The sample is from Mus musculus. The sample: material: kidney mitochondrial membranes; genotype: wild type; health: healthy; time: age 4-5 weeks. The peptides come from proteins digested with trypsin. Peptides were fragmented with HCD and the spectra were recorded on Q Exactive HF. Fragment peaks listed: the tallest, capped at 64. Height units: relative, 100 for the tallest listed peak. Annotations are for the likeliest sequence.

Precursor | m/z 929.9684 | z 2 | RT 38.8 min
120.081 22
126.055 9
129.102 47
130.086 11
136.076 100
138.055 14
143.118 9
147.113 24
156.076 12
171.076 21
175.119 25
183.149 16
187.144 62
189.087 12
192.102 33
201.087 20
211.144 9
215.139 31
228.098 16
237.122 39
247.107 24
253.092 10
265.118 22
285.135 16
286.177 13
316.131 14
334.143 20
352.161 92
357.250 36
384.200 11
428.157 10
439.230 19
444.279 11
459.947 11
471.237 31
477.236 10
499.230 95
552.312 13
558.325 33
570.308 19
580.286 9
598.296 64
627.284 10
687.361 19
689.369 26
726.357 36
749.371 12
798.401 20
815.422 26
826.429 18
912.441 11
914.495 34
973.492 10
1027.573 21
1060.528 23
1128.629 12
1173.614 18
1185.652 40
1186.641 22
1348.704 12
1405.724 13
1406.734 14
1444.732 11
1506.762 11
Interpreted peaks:
136.08,imm(Y)
187.14,a2
215.14,b2
689.37,y5
175.12,y1
1060.53,y8
120.08,imm(F)
439.23,y3
1173.61,y9
826.43,y6
552.31,y4
286.18,b3
1444.73,y12
973.49,y7
Assignment: TLAEGDVLSFHHITYR
Estimated confidence: very likely, 90%
Modified residues: none
Molecular formula: C84H127N23O25
Theoretical neutral mass: 1857.9373 Da
Share of listed intensity explained: 26%
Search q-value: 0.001
Source protein: Broad substrate specificity ATP-binding cassette transporter ABCG2 (Abcg2, Q7TMS5)
Protein positions: 30-45
Protein's organism: Mus musculus
Neutral mass: 1857.922 Da